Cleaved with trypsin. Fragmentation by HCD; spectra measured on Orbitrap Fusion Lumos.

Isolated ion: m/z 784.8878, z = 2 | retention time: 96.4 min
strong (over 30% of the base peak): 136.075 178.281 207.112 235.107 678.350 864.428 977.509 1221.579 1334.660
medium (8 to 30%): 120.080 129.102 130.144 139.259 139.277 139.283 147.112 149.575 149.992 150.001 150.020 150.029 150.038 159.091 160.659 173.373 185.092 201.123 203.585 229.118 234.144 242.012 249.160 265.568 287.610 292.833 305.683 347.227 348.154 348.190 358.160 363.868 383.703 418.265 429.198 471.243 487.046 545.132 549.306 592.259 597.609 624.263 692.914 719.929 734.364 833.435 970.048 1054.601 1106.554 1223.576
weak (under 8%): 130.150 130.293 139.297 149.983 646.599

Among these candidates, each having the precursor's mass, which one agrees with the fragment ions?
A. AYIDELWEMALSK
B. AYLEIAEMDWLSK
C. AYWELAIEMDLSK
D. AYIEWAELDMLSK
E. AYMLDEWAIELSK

Choice A, AYIDELWEMALSK. Match counts for b and y ions: 14 for A, 7 for B, 6 for C, 8 for D and 5 for E.

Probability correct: 99%
Fragment ions: 207.112 [a2], 235.107 [b2], 1221.579 [y10], 864.428 [y7], 136.075 [Y immonium], 1334.660 [y11], 977.509 [y8], 678.350 [y6], 549.306 [y5], 1106.554 [y9], 418.265 [y4], 234.144 [y2], 358.160 [IDE internal], 347.227 [y3], 229.118 [ID internal], 129.102 [y1-18], 592.259 [b5], 147.112 [y1], 159.091 [W immonium], 201.123 [LS internal], 471.243 [IDEL internal], 348.190 [b3]